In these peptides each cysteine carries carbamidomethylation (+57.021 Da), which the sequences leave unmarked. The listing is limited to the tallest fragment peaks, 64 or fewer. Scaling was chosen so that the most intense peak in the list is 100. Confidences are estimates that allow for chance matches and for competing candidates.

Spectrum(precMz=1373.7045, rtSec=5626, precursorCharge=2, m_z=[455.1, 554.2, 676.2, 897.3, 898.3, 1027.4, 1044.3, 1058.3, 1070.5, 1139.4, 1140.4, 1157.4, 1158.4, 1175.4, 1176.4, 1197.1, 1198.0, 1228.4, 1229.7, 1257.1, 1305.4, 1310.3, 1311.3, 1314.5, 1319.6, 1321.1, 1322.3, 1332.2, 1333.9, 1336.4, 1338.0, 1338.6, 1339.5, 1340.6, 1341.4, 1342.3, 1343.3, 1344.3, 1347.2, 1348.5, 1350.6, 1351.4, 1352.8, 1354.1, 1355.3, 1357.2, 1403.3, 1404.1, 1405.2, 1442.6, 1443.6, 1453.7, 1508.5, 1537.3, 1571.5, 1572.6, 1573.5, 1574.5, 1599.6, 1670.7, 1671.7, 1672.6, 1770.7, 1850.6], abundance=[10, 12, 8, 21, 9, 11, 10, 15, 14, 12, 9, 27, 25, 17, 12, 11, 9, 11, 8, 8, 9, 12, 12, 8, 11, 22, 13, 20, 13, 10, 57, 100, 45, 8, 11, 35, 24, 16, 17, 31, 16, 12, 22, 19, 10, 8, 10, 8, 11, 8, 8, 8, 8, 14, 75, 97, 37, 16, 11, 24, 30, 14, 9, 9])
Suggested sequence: SFGTTISPWVVPMDALM[+15.9949]PFVVPNPK [very high]
Chemical formula: C129H196N28O34S2
Intensity explained: 29%
Bond coverage: 9 of 24
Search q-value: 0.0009
Neutral mass: 2745.394 Da
Stretches of unproven order: S1-F2, G3-I6, S7-V10, P12-D14, A15-L16, P18-V20, P22-K25
Annotation:
* 455.1 = y4
* 554.2 = y5
* 676.2 = b7-H2O
* 897.3 = y8
* 898.3 = y8 iso1
* 1027.4 = y9-NH3 or y18(2+)
* 1044.3 = y9
* 1058.3 = b10-H2O
* 1070.5 = y19(2+)
* 1139.4 = y10-H2O
* 1157.4 = b11-H2O or y10
* 1175.4 = b11
* 1176.4 = b11 iso1
* 1228.4 = y11
* 1257.1 = y23(2+)
* 1321.1 = y24-H2O(2+)
* 1571.5 = y14
* 1670.7 = y15
* 1671.7 = y15 iso1

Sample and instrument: Sample details: material: liver. Digest: trypsin. Fragmentation: CID. Fragment tolerance: 0.5 m/z.